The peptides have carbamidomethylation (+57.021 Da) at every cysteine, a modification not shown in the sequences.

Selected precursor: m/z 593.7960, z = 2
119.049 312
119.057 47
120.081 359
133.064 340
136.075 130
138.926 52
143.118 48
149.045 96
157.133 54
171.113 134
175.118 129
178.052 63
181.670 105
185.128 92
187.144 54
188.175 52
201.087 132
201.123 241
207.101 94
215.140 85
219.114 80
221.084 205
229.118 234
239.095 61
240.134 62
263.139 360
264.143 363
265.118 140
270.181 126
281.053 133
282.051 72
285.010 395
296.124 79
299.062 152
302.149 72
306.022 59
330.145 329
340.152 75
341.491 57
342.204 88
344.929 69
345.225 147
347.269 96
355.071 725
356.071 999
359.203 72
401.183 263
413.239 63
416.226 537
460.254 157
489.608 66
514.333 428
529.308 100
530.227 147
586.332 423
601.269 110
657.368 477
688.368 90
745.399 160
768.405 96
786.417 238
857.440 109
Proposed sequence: [-17.0265]-QAFAEAGIGPSR
Conf.: high
Other contenders: n/a
Molecular formula: C52H79N15O17
Theoretical neutral mass: 1185.5778 Da
Mass error: -0.3 ppm
Explained intensity: 31%
Protein match: Probable O-methyltransferase Rv1220c (Rv1220c, P9WJZ7)
Species: Mycobacterium tuberculosis
Neutral mass: 1185.577 Da
Fragment matches:
119.049 312 ?
119.057 47 ?
120.081 359 immonium F
133.064 340 ?
136.075 130 ?
138.926 52 ?
143.118 48 ?
149.045 96 ?
157.133 54 ?
171.113 134 ?
175.118 129 y1
178.052 63 ?
181.670 105 ?
185.128 92 ?
187.144 54 ?
188.175 52 ?
201.087 132 ?
201.123 241 ?
207.101 94 ?
215.140 85 ?
219.114 80 ?
221.084 205 ?
229.118 234 ?
239.095 61 ?
240.134 62 ?
263.139 360 ?
264.143 363 ?
265.118 140 ?
270.181 126 ?
281.053 133 ?
282.051 72 ?
285.010 395 ?
296.124 79 ?
299.062 152 ?
302.149 72 a3
306.022 59 ?
330.145 329 b3
340.152 75 ?
341.491 57 ?
342.204 88 ?
344.929 69 ?
345.225 147 ?
347.269 96 ?
355.071 725 ?
356.071 999 ?
359.203 72 y3
401.183 263 b4
413.239 63 ?
416.226 537 y4
460.254 157 ?
489.608 66 ?
514.333 428 ?
529.308 100 y5
530.227 147 b5
586.332 423 y6
601.269 110 b6
657.368 477 y7
688.368 90 ?
745.399 160 ?
768.405 96 y8-H2O
786.417 238 y8
857.440 109 y9

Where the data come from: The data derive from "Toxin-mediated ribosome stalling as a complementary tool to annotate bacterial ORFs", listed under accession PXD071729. Organism: Mycobacterium tuberculosis H37Rv. The digest was prepared with trypsin. The instrument was Orbitrap Eclipse.